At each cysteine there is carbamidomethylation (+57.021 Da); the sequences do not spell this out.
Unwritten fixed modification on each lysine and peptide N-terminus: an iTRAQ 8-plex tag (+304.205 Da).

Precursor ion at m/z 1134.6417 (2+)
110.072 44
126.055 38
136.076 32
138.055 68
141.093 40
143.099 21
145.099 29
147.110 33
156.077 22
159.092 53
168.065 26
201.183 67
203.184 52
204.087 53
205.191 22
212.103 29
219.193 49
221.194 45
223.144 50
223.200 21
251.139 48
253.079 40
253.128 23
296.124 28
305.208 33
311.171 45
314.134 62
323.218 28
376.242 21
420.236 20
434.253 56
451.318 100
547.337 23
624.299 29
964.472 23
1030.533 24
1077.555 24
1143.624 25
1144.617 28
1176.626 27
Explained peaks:
* 451.318 = y1
* 434.253 = b1
* 547.337 = b2
* 964.472 = b5
* 1077.555 = b6
* 1176.626 = b7
Peptide: EICQELVLSQEALK - fairly high
Calculated monoisotopic mass: 2267.2656 Da
Share of listed intensity explained: 17%
Bonds covered: 6 of 13
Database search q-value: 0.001
Protein: Phosphotransferase (C7M84_004517, A0A423TKA2)
Residues: 8-21
Organism: Penaeus vannamei
Measured neutral mass: 2267.269 Da

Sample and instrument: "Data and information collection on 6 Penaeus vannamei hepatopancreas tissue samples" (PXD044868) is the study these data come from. The sample comes from Penaeus vannamei. Sample conditions: material: hepatopancreas; treatment: white spot syndrome virus infection; time: 12 h post infection. The protease here was trypsin. The measurements were made on Q Exactive HF.